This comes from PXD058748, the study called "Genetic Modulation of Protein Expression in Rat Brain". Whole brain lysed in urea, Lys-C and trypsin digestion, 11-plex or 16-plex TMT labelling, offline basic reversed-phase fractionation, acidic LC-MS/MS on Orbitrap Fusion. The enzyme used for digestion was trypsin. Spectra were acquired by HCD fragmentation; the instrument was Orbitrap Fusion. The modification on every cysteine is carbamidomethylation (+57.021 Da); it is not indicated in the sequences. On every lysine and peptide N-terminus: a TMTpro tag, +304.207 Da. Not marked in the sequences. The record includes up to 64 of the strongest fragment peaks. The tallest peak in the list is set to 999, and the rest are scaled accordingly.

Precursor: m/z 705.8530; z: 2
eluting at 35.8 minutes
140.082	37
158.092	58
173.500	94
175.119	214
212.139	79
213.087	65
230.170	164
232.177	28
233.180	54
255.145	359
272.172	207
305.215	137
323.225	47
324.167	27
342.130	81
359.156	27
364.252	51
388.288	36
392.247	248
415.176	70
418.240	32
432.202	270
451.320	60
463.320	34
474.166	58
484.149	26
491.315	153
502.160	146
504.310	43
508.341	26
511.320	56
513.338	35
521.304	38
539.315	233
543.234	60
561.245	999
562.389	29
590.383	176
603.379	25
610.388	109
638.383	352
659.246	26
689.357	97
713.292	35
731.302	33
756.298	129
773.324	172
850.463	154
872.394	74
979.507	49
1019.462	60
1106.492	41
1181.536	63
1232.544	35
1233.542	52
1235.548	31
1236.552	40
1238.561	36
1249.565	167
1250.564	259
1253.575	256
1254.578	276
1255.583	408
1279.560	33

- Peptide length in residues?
  9 residues.

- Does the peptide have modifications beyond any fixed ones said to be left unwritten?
  No, none to report.

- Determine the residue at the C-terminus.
  R, that is, arginine.

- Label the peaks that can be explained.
  175.12 → y1
272.17 → y2
432.20 → y3
561.25 → y4
773.32 → y6
872.39 → y7
1019.46 → y8
392.25 → b1
539.32 → b2
638.38 → b3
850.46 → b5
979.51 → b6
158.09 → y1-NH3
255.15 → y2-NH3
415.18 → y3-NH3
543.23 → y4-H2O
659.25 → y5-NH3
756.30 → y6-NH3
521.30 → b2-H2O
364.25 → a1
511.32 → a2
610.39 → a3
213.09 → internal-PD
342.13 → internal-PDE
502.16 → internal-PDEC
305.22 → whole tag

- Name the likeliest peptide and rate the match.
  SFVPDECPR (near certain)

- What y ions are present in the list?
  y1, y2, y3, y4, y6, y7 and y8.

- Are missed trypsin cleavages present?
  Missed cleavages: none.

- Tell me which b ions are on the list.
  b1, b2, b3, b5 and b6.